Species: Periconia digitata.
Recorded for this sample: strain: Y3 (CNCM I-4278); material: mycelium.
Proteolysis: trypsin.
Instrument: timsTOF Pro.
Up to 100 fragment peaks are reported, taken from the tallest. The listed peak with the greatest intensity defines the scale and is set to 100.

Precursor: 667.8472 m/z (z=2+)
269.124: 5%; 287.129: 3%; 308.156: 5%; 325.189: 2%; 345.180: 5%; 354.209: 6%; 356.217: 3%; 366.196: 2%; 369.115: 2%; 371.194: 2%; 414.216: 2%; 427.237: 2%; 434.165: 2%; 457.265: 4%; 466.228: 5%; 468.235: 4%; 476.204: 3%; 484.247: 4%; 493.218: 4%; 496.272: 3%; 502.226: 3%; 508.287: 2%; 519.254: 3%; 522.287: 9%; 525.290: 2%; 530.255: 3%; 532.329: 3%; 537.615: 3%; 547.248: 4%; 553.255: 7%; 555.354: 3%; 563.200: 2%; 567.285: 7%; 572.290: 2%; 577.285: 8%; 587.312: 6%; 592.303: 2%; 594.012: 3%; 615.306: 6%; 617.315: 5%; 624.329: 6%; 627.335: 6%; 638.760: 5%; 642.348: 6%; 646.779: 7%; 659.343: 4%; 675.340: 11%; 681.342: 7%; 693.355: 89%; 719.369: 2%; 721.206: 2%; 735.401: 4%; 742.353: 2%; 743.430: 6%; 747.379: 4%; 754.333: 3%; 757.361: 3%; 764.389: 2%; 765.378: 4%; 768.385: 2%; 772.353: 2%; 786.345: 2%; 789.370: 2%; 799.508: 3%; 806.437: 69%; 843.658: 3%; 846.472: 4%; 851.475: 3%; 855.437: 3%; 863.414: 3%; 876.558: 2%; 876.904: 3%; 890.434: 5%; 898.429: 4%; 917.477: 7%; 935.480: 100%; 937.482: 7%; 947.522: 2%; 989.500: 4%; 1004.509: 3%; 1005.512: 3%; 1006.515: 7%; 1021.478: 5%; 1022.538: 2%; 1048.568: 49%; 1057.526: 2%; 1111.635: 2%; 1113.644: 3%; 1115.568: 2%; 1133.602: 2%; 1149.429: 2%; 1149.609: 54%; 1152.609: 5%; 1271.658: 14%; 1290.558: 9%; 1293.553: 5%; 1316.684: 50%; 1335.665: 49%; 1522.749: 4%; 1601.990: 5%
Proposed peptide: GQTLELGNFDIK (99%)
Calculated monoisotopic mass: 1333.6878 Da
Precursor error: -5.9 ppm
Intensity explained: 50%
Backbone bonds with an ion: 6 of 11
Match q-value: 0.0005
Neutral mass: 1333.680 Da
Fragment annotation: b3-H2O at 269.12; internal LEL at 356.22; internal GNFD at 434.17; internal TLEL at 457.27; y4 at 522.29; b6-H2O at 624.33; b6 at 642.35; prec-NH3++ at 659.34; y6-H2O at 675.34; y6 at 693.36; y7 at 806.44; y8-H2O at 917.48; y8 at 935.48; y9 at 1048.57; y10 at 1149.61